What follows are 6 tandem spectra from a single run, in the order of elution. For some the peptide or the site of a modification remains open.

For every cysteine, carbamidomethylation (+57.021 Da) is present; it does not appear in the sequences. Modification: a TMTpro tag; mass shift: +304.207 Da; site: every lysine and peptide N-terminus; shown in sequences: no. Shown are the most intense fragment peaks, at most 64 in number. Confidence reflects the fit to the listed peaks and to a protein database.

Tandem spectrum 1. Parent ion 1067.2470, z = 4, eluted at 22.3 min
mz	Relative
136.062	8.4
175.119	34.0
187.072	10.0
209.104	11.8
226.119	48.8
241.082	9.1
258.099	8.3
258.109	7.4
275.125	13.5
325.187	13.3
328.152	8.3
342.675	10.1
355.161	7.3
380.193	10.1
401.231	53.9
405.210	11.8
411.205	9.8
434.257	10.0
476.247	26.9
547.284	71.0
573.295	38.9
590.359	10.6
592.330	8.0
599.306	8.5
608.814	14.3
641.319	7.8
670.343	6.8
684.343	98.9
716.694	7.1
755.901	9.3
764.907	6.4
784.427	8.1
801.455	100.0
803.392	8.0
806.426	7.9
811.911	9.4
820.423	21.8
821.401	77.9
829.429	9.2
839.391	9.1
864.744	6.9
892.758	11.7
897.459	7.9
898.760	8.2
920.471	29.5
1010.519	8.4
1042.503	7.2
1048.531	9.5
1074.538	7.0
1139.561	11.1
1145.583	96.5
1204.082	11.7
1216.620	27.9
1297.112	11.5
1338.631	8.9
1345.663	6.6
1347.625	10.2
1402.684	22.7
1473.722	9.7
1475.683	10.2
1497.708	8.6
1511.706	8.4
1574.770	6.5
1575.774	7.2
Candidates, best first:
1. ERQT[Phospho]PERPTEEPGPQEEEGETAGEAPQVHHAATER via the M+2 peak | high
Elemental formula: C167[13C]7H273N52[15N]2O69P; Precursor neutral mass: 4264.959 Da (M+2 peak); Residues whose order the peaks leave open: Q3-R7, P8-E20, T33-E34
Interpreted peaks: y1 175.12; y3 405.21; y4 476.25; y5 547.28; y6 684.34; y6++ 342.68; y7 821.40; y7++ 411.21; y8 920.47; y9 1048.53; y10 1145.58; y10++ 573.30; y11 1216.62; y11++ 608.81; y12 1345.66; y13 1402.68; y14 1473.72; y15 1574.77; b1 434.26; b2 590.36; b7++ 641.32; y7-H2O 803.39; b4-H3PO4 801.46; b4-H3PO4++ 401.23; b7-H3PO4++ 592.33; b10-H3PO4++ 755.90; b11-H3PO4++ 820.42; b13-H3PO4++ 897.46; b16-H3PO4++ 1074.54; b24-H3PO4++ 1475.68; internal EG 187.07; internal HA 209.10; internal PQ 226.12; internal QE 258.11; internal HH 275.13; internal PQV 325.19; internal PTE 328.15; internal PQE 355.16; internal PGPQ 380.19; internal PQVHH 599.31; internal PQVHHA 670.34; y15 isotope 1575.77

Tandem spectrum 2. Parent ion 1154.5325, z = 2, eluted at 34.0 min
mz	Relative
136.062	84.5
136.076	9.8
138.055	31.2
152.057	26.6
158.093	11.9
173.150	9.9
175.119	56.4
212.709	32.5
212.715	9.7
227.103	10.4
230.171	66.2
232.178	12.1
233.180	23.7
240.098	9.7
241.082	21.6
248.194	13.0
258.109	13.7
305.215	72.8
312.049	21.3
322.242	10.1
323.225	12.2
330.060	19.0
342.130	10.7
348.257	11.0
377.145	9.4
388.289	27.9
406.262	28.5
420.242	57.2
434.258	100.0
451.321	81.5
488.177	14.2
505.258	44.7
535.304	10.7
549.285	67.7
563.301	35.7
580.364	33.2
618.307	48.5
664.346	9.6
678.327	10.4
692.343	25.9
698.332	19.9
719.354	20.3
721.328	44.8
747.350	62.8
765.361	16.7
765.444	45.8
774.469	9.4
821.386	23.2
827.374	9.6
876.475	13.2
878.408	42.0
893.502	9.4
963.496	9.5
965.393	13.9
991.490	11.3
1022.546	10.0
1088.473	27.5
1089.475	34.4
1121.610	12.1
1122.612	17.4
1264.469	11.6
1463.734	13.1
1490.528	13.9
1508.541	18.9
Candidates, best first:
1. EDS[Phospho]EPEDVEQGQEK via the M+1 peak | high
Elemental formula: C80[13C]14H150N19[15N]4O41P; Precursor neutral mass: 2307.050 Da (M+1 peak); Residues whose order the peaks leave open: S3-D7, G11-Q12
Interpreted peaks: y1 451.32; y2 580.36; y4 765.44; y5 893.50; y6 1022.55; y7 1121.61; b1 434.26; b2 549.29; y5-NH3 876.48; b3-H3PO4 618.31; b4-H3PO4 747.35; b7-H3PO4 1088.47; a1 406.26; internal PED 342.13; intact tag 305.22; b7-H3PO4 isotope 1089.48; y7 isotope 1122.61

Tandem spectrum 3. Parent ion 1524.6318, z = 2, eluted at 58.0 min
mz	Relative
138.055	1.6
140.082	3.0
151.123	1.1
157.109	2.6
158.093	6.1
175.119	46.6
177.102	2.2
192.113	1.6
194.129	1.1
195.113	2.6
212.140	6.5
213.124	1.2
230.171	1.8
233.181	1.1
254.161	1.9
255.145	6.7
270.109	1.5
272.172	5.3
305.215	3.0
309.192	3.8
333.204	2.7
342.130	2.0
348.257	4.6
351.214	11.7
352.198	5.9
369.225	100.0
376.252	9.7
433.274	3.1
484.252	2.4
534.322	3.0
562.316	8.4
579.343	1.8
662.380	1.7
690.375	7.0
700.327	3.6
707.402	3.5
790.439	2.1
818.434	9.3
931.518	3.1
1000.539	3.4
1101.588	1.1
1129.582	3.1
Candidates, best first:
1. AGEQQLS[Phospho]EPEDM[Oxidation]EMEAGDTDDPPR via the M+1 peak | low
2. AGEQQLS[Phospho]EPEDMEM[Oxidation]EAGDTDDPPR via the M+1 peak | low
The site of the modification is ambiguous.
Precursor neutral mass: 3047.249 Da (M+1 peak)
Interpreted peaks (first sequence): y1 175.12; y2 272.17; y3 369.23; y4 484.25; y6 700.33; b1 376.25; b2 433.27; b3 562.32; b4 690.38; b5 818.43; b6 931.52; y1-H2O 157.11; y1-NH3 158.09; y2-H2O 254.16; y2-NH3 255.15; y3-H2O 351.21; y3-NH3 352.20; b7-H3PO4 1000.54; b8-H3PO4 1129.58; a1 348.26; a3 534.32; a4 662.38; a5 790.44; internal PP 195.11; internal PED 342.13; intact tag 305.22

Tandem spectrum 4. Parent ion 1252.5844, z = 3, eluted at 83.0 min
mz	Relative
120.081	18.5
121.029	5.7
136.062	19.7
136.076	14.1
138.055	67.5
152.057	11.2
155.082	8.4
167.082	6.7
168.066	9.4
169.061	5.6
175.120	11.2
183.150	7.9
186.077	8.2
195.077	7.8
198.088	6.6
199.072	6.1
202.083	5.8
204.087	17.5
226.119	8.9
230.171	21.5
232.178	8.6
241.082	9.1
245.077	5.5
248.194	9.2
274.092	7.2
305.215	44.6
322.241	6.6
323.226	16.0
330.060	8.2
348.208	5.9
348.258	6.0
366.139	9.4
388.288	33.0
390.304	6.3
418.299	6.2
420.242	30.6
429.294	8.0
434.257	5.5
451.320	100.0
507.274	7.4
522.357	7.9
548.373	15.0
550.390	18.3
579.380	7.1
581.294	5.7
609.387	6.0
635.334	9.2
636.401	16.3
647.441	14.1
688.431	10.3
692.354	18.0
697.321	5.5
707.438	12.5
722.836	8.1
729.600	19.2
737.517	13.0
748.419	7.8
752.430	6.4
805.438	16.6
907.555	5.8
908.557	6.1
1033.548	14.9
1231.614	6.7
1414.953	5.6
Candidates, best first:
1. DSQGLLDS[Phospho]S[Phospho]LM[Oxidation]ASGTASRSEDEESLAGQK via the M+2 peak | very low
2. DSQGLLDS[Phospho]SLM[Oxidation]AS[Phospho]GTASRSEDEESLAGQK via the M+2 peak | very low
3. DSQGLLDS[Phospho]SLM[Oxidation]ASGTASRS[Phospho]EDEESLAGQK via the M+2 peak | very low
4. DSQGLLDS[Phospho]SLM[Oxidation]ASGTAS[Phospho]RSEDEESLAGQK via the M+2 peak | very low
The site of the modification is ambiguous.
Precursor neutral mass: 3754.731 Da (M+2 peak)
Interpreted peaks (first sequence): y1 451.32; y2 579.38; y3 636.40; y4 707.44; y6 907.56; b1 420.24; b2 507.27; b3 635.33; b4 692.35; b5 805.44; b7 1033.55; intact tag 305.22; y6 isotope 908.56

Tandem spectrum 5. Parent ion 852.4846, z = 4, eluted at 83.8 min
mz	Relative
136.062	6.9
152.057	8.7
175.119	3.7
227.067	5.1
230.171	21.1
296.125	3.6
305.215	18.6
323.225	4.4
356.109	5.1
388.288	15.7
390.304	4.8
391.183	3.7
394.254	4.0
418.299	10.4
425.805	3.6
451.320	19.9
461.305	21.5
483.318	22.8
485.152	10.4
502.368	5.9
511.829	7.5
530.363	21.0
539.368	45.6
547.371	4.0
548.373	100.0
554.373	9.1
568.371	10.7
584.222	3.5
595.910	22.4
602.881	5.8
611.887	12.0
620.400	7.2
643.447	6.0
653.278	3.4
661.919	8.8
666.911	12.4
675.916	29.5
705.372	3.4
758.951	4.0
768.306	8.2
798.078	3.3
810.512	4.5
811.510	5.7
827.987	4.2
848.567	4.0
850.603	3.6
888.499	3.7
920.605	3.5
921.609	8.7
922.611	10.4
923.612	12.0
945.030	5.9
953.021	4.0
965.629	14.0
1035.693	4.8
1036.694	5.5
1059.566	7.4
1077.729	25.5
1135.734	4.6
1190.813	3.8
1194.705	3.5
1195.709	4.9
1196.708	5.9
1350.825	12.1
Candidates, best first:
1. LKN[Deamidated]GLSQPS[Phospho]EEEVDIPKPK via the M+1 peak | medium
Precursor neutral mass: 3405.909 Da (M+1 peak)
Interpreted peaks: y1 451.32; y2 548.37; y4 1077.73; y4++ 539.37; y5 1190.81; y5++ 595.91; b1 418.30; b2 850.60; b2++ 425.81; b3 965.63; b3++ 483.32; b4++ 511.83; b5 1135.73; b5++ 568.37; b6++ 611.89; b7 1350.83; b7++ 675.92; y2-H2O 530.36; b6-H2O++ 602.88; b7-H2O++ 666.91; b9-H3PO4++ 758.95; b14-H3PO4++ 1059.57; a1 390.30; internal IPK 643.45; intact tag 305.22

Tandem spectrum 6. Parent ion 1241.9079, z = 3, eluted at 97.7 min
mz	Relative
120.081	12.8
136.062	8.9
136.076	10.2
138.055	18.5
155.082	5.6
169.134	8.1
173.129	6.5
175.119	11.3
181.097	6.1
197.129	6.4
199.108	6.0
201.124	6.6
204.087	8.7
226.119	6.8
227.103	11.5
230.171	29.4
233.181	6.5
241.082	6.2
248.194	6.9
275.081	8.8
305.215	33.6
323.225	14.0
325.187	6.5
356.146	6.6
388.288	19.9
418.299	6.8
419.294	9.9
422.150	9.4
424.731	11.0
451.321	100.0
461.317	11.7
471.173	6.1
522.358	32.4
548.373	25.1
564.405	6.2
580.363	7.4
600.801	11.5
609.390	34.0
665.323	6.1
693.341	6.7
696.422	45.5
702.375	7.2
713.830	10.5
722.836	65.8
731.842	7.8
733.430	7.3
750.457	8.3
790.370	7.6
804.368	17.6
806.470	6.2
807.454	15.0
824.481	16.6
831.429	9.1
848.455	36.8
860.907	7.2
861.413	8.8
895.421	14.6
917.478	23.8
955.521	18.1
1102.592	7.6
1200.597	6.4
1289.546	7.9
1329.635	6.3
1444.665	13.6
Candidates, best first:
1. RGTGGDS[Phospho]GPEEDYLSLGAEACNFMQSSAK via the M+1 peak | high
Elemental formula: C140[13C]14H243N38[15N]4O58PS2; Precursor neutral mass: 3722.702 Da (M+1 peak); Residues whose order the peaks leave open: G2-G5, S7-N22
Interpreted peaks: y1 451.32; y2 522.36; y3 609.39; y4 696.42; y5 824.48; y6 955.52; y7 1102.59; b1 461.32; b5 733.43; b6 848.46; b6++ 424.73; y5-H2O 806.47; y5-NH3 807.45; b6-NH3 831.43; b7-H3PO4 917.48; b10-H3PO4 1200.60; b10-H3PO4++ 600.80; b11-H3PO4 1329.64; b11-H3PO4++ 665.32; b12-H3PO4 1444.67; b12-H3PO4++ 722.84; b13-H3PO4++ 804.37; b14-H3PO4++ 860.91; internal GP 155.08; internal LS-CO 173.13; internal PE-CO 199.11; internal LS 201.12; internal PE 227.10; internal CN 275.08; internal PEE 356.15; internal CNF 422.15; internal PEED 471.17; imm F 120.08; imm Y 136.08; intact tag 305.22; b14-H3PO4++ isotope 861.41

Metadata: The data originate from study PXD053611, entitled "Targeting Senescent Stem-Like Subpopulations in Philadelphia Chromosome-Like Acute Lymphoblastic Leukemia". The sample is from Mus musculus. The sample: run type: fraction series; material: leukemia cells from xenograft; health: CRLF2-rearranged Ph-like B-cell acute lymphoblastic leukemia; treatment: ruxolitinib in vivo; extract: TiO2 phosphopeptide enrichment; mixed channels: ruxolitinib 0, 3, 7, 28, 56 days in two xenograft models; fraction: 3. Digestion: trypsin. Which instrument and fragmentation? Q Exactive HF and HCD.